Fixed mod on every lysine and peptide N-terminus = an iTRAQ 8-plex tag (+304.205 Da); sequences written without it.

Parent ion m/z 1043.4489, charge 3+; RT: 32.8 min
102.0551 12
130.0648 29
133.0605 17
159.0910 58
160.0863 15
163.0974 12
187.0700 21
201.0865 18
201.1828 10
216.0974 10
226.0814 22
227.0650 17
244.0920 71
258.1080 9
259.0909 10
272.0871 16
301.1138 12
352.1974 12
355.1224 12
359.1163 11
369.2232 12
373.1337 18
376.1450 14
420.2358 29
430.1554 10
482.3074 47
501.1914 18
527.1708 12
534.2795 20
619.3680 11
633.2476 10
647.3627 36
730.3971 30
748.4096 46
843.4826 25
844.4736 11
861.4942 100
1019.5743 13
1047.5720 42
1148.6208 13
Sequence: DNLTLWTSDSAAEEGDGGEGGEAGENEN
Assignment confidence: 90%
Not ruled out: none
Formula: C119[13C]7H190N35[15N]O57 | Theoretical neutral mass: 3127.3281 Da | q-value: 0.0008 | Protein match: 14-3-3 protein zeta-like (A0A3Q1F6K3) | Protein's organism: Acanthochromis polyacanthus | Neutral mass: 3127.325 Da | Order not shown by the fragments: S8-E22, A23-E25, N26-E27
Explained peaks: immonium E at 102.0551 | y1 at 133.0605 | immonium W at 159.0910 | internal-EG at 187.0700 | internal-AE at 201.0865 | y2-H2O at 244.0920 | internal-GEA at 258.1080 | internal-EE at 259.0909 | internal-GEN at 301.1138 | internal-ENE-H2O at 355.1224 | y3-NH3 at 359.1163 | internal-ENE at 373.1337 | y3 at 376.1450 | b1 at 420.2358 | internal-GENE at 430.1554 | b2 at 534.2795 | a3 at 619.3680 | y6 at 633.2476 | b3 at 647.3627 | b4-H2O at 730.3971 | b4 at 748.4096 | b5-H2O at 843.4826 | b5-NH3 at 844.4736 | b5 at 861.4942 | a6 at 1019.5743 | b6 at 1047.5720 | b7 at 1148.6208

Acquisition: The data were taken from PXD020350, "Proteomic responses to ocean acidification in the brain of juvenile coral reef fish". Origin (species): Acanthochromis polyacanthus. Sample details: material: whole brain; time: juvenile, 5 weeks old; extract: protein, tryptic peptides, SCX fractionated; mixed channels: control and elevated CO2 (short-term, long-term, inter-generational) for sensitive and tolerant parental phenotypes. Proteolytic enzyme: trypsin. Data acquired on Q Exactive HF.